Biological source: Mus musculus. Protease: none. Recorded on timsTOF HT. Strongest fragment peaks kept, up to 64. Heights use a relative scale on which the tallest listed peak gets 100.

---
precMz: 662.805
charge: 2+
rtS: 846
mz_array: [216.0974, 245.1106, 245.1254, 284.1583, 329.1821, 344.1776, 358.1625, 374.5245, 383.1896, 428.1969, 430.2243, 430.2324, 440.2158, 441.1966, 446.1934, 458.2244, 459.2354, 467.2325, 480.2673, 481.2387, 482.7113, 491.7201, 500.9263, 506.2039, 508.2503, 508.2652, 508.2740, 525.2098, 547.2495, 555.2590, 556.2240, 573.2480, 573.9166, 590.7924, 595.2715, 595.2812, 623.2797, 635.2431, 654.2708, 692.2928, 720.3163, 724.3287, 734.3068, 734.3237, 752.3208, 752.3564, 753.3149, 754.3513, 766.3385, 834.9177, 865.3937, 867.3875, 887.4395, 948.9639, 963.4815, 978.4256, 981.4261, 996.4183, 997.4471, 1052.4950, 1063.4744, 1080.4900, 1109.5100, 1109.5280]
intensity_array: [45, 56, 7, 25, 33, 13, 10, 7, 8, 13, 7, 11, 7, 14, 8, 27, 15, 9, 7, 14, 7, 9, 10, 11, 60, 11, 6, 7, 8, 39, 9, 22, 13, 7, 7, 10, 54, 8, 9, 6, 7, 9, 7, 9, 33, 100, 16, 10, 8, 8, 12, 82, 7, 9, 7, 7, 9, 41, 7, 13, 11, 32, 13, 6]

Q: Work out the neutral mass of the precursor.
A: Mass (neutral) 1323.595 Da, computed as (m/z − 1.00728) × 2.

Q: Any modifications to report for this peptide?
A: None to report.

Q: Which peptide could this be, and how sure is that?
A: {"TNIEDPSSHVPE": "secure, 99%"}

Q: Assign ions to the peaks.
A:
245.1106 y2
344.1776 y3
481.2387 y4
752.3564 y7
867.3875 y8
996.4183 y9
1109.5100 y10
555.2590 y10++
216.0974 b2
329.1821 b3
458.2244 b4
573.2480 b5
981.4261 b9
1080.4900 b10
978.4256 y9-H2O
440.2158 b4-H2O
441.1966 b4-NH3
556.2240 b5-NH3
1063.4744 b10-NH3
430.2324 a4
1052.4950 a10
358.1625 internal IED
508.2503 internal PSSHV

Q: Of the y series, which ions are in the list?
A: y2, y3, y4, y7, y8, y9 and y10.

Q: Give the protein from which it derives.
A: Fibrinogen alpha chain (Fga, E9PV24), residues 494 to 505 (shared; other genes: 1).

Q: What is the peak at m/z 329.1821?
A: For m/z 329.1821, the assignment is b3: the first 3 residues (TNI), charge 1+.